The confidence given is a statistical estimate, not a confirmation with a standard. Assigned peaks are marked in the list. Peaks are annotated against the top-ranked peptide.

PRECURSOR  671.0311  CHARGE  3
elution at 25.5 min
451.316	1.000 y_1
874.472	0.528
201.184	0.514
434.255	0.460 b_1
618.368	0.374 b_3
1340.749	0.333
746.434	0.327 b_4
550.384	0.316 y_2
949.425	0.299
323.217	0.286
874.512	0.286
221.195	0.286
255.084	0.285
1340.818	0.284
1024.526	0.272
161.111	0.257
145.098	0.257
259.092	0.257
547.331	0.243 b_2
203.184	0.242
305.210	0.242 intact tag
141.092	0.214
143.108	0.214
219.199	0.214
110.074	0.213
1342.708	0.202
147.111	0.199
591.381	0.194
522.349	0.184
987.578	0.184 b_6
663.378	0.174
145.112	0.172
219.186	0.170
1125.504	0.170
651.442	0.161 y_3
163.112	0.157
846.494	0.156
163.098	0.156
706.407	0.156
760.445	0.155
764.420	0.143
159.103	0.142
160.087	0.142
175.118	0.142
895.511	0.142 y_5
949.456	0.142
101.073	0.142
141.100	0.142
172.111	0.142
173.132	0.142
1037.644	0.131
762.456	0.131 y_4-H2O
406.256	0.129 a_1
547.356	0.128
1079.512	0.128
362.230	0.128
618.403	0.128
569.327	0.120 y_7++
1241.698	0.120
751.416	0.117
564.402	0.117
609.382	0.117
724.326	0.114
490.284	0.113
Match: [iTRAQ8plex]-ELAQQIEDETVK[iTRAQ8plex]
Estimated confidence: 99%
Alternatives: none found
Modifications: an iTRAQ 8-plex tag on the N-terminus and an iTRAQ 8-plex tag on K12
Formula: C73[13C]14H147N21[15N]2O30
Theoretical neutral mass: 2010.1095 Da
Matched intensity: 27%
Backbone bonds with an ion: 10 of 11
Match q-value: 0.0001
Residues whose order the peaks leave open: D8-E9

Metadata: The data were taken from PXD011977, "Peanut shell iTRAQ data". In terms of species, the sample is from Arachis hypogaea. Digest: trypsin. Acquisition was done on TripleTOF 5600.